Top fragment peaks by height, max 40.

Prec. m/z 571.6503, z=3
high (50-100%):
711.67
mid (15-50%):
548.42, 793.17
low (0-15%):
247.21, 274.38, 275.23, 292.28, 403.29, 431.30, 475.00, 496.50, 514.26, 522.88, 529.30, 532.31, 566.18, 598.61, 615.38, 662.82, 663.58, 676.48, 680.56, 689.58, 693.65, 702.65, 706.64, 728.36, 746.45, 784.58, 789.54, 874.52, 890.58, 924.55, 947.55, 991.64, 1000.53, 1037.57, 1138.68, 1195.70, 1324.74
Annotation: 548.42: y4, 676.48: y5, 789.54: y6, 890.58: y7, 991.64: y8, 1138.68: y9, 1195.70: y10, 598.61: y10++, 1324.74: y11, 662.82: y11++, 711.67: y12++, 475.00: y12+++, 793.17: y13++, 529.30: y13+++, 292.28: b2, 924.55: b8, 1037.57: b9, 403.29: b7-H2O++
Peptide: KYPEGFTTLKPYLR, firm, 99%
Formula: C82H125N19O21 | Theoretical neutral mass: 1711.9297 Da | Bonds covered: 10 of 13

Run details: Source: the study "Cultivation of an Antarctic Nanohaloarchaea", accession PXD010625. Cell pellet bead-beaten in RIPA buffer; proteins separated on 3-8% Tris-acetate gel, silver-stained, sliced by size range, reduced, alkylated, trypsin-digested in gel; nanoLC-MS/MS on Orbitrap Fusion Lumos. Conditions of this sample: run type: fraction series; organism: Candidatus Nanohaloarchaeum antarcticus with Halorubrum lacusprofundi (enrichment co-culture); material: cells (whole cell protein extract); extract: SDS-PAGE gel slice, in-gel trypsin digest; fraction: gel slice below 52 kDa. Protease: trypsin. The instrument was Orbitrap Fusion Lumos. Fragment masses are of low resolution, good to about 0.5 m/z.